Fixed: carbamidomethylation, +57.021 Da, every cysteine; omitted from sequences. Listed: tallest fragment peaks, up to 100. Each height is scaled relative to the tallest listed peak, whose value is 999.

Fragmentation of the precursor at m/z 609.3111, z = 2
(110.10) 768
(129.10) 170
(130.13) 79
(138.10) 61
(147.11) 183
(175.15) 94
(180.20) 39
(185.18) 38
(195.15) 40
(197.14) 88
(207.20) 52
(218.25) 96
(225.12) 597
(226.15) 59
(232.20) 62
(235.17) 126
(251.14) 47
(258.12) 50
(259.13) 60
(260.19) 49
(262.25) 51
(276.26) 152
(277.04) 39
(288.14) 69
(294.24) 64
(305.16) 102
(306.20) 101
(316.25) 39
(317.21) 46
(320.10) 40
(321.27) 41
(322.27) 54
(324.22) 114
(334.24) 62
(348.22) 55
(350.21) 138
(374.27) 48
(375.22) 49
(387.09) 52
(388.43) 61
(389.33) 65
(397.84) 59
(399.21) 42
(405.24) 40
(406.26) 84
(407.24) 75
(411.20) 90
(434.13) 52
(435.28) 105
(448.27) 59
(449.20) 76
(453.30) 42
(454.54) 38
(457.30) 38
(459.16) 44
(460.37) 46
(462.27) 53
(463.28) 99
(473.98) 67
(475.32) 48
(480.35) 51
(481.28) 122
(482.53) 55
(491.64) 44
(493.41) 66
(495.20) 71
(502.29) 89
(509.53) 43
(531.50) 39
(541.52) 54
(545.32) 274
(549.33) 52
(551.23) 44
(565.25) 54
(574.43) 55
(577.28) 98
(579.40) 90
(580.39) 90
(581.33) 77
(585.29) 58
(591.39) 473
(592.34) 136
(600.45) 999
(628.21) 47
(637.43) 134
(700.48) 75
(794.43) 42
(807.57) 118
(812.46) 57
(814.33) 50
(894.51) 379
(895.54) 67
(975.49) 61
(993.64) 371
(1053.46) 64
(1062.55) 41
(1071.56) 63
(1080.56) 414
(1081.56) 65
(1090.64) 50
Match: HSVSGLGSSTSAK [99%]
Molecular formula: C49H84N16O20 | Mass error: +2.4 ppm | Matched intensity: 43% | Bonds covered: 10 of 12 | Residues the ladder does not order: G5-L6, G7-S8
Ion assignments: y1-H2O = 129.10 | y1 = 147.11 | a2 = 197.14 | b2-H2O = 207.20 | y2 = 218.25 | b2 = 225.12 | y3 = 305.16 | b3 = 324.22 | y4-NH3 = 389.33 | y4 = 406.26 | b4 = 411.20 | y5-H2O = 475.32 | y5 = 493.41 | p-H2O++ = 600.45 | y7 = 637.43 | b9-H2O = 794.43 | y9 = 807.57 | b9 = 812.46 | y10 = 894.51 | y11-H2O = 975.49 | y11 = 993.64 | b12-H2O = 1053.46 | y12-H2O = 1062.55 | b12 = 1071.56 | y12 = 1080.56 | y12 iso1 = 1081.56

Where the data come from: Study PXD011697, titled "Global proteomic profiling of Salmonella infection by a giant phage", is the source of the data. The sample was obtained from Salmonella phage SPN3US. Sample conditions: material: cells; medium: M9CA medium with glucose. Proteins were subjected to digestion with trypsin. Data were collected on Orbitrap Fusion Lumos. The fragment scans are low resolution (about ±0.5 m/z).